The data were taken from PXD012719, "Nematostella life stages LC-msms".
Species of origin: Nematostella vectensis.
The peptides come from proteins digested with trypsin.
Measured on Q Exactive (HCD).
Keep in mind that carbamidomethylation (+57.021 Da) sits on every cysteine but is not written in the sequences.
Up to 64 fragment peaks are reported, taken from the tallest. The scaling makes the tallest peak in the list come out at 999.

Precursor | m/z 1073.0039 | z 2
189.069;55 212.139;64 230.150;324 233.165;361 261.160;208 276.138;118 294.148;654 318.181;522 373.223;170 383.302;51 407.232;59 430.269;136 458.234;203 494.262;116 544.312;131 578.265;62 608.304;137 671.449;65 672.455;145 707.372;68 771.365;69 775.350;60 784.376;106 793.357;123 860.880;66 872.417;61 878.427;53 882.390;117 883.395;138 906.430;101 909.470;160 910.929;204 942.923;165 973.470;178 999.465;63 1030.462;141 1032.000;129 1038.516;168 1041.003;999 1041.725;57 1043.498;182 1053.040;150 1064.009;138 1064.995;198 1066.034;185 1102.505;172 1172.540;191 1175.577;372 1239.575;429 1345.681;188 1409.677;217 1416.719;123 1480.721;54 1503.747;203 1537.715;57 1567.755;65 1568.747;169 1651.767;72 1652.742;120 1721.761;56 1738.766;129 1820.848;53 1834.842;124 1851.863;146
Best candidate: FLGMESAGIHETTYNSIM(+15.99)K
Match probability: 99%
PTMs: oxidation on M18; Chemical formula: C93H145N23O31S2; Calculated mass: 2143.9918 Da; Mass error: +0.7 ppm; Intensity explained: 80%; Bond coverage: 16 of 18; Precursor neutral mass: 2143.993 Da; Peptide ends: one end was not made by the enzyme; Stretches of unproven order: M4-E5, M18-K19
Annotation: {"GM internal": 189.069, "y2-CH4SO": 230.150, "a2": 233.165, "b2": 261.160, "y2-H2O": 276.138, "y2": 294.148, "b3": 318.181, "y3": 407.232, "y4-CH4SO": 430.269, "y4": 494.262, "y5-CH4SO": 544.312, "b5": 578.265, "y5": 608.304, "y6-CH4SO": 707.372, "y6": 771.365, "b8-H2O": 775.350, "y14 2+": 784.376, "b8": 793.357, "b16-H2O 2+": 860.880, "y7": 872.417, "b9": 906.430, "y8-CH4SO": 909.470, "y17-CH4SO 2+": 910.929, "y17 2+": 942.923, "y8": 973.470, "y18 2+": 999.465, "y9-CH4SO": 1038.516, "prec-CH4SO 2+": 1041.003, "b10": 1043.498, "prec-H2O 2+": 1064.009, "y9": 1102.505, "b11": 1172.540, "y10-CH4SO": 1175.577, "y10": 1239.575, "y12-CH4SO": 1345.681, "y12": 1409.677, "y13-CH4SO": 1416.719, "y13": 1480.721, "y14-CH4SO": 1503.747, "b14": 1537.715, "y14": 1567.755, "b15": 1651.767, "b16-NH3": 1721.761, "b16": 1738.766, "y17-CH4SO": 1820.848, "b17-NH3": 1834.842, "b17": 1851.863}